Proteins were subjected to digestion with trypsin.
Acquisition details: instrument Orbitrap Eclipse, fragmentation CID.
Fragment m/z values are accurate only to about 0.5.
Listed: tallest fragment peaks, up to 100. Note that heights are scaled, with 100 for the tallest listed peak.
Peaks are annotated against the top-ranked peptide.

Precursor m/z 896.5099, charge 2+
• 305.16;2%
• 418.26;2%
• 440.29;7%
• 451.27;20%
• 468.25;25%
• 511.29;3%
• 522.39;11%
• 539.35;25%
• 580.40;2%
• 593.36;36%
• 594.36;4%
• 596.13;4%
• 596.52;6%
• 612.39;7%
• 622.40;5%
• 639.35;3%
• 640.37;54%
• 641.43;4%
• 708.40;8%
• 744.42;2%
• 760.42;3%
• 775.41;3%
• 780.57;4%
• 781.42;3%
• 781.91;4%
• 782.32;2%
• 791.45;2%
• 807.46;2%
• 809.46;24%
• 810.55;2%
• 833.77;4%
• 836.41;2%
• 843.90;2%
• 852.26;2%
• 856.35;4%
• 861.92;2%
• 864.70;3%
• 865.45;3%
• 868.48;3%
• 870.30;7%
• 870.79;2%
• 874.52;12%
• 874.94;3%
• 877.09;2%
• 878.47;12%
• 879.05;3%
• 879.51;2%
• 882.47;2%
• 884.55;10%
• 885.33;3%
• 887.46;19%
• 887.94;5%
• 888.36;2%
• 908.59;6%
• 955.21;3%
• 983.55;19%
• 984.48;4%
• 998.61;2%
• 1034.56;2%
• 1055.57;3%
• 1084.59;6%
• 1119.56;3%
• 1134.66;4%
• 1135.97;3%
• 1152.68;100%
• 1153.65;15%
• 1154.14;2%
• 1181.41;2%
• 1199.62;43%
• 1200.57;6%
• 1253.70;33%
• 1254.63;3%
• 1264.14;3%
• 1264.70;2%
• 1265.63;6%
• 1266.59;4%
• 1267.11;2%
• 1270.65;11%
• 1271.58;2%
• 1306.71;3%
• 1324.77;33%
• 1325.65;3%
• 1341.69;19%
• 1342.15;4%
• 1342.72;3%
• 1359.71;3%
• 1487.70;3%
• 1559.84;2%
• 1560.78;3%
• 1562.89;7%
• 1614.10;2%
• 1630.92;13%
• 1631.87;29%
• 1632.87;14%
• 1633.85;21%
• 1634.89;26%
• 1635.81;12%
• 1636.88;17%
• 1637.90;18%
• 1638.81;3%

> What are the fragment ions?
y1 +K[+304.2071] at 451.27; y2 +A at 522.39; y3 +A at 593.36; y4 +D at 708.40; y5 +T at 809.46; y6 +V at 908.59; y7 +F at 1055.57; y8 +P at 1152.68; y9 +T at 1253.70; y10 +A at 1324.77; b1 +[+304.2071]-Y at 468.25; b2 +A at 539.35; b3 +T at 640.37; b5 +PF at 884.55; b6 +V at 983.55; b7 +T at 1084.59; b8 +D at 1199.62; b9 +A at 1270.65; b10 +A at 1341.69; y5-H2O at 791.45; y8-H2O at 1134.66; y10-H2O at 1306.71; b3-H2O at 622.40; a1 at 440.29; a2 at 511.29; a3 at 612.39; p-H2O++ at 887.46; y3 isotope at 594.36; b3 isotope at 641.43; y5 isotope at 810.55; b6 isotope at 984.48; y8 isotope at 1153.65; b8 isotope at 1200.57; y9 isotope at 1254.63; b9 isotope at 1271.58; y10 isotope at 1325.65

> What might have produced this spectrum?
[+304.2071]-YATPFVTDAAK[+304.2071]
Confidence: 0.99

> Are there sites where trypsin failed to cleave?
None present.

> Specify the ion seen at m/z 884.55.
The annotation at m/z 884.55 is b5, which stands for the first 5 residues (YATPF), charge 1+.

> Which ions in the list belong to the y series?
y1, y2, y3, y4, y5, y6, y7, y8, y9 and y10.

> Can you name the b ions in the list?
b1, b2, b3, b5, b6, b7, b8, b9 and b10.